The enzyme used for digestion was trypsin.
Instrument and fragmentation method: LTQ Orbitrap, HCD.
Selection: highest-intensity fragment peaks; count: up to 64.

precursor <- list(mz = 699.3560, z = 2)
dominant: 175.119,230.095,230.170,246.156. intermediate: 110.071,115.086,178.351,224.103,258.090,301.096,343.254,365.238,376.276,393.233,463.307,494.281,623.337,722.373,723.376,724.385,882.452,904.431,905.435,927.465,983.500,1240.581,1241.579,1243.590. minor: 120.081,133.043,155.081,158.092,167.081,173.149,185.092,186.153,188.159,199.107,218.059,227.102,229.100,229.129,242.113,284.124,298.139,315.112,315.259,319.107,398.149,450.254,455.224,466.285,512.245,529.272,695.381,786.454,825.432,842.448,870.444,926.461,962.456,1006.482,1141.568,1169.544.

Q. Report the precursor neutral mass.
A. It is 1396.697 Da, since (m/z − 1.00728) × 2 gives that value.

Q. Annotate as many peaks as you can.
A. 120.08 imm F, 158.09 y1-NH3, 175.12 y1, 229.13 y2-NH3, 230.17 cleaved tag, 246.16 y2, 284.12 internal-GPE, 298.14 internal-PEA, 365.24 a1, 393.23 b1, 455.22 y4-NH3, 466.29 a2, 494.28 b2, 512.25 y5-NH3, 529.27 y5, 722.37 b4, 904.43 y8, 926.46 b6

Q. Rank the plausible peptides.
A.
1. (tmt)-YTPMFGPEAR (confident, 99%)

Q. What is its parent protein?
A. Sphingomyelin phosphodiesterase 4 (SMPD4, Q9NXE4, Homo sapiens), residues 581 to 590.

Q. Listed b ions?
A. b1, b2, b4 and b6.

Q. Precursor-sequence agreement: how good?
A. Compared with the calculated m/z (699.3579), the error amounts to -2.7 ppm.

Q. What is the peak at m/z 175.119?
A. The peak at m/z 175.119 is the ion y1, which here means the last residue (R), charge 1+.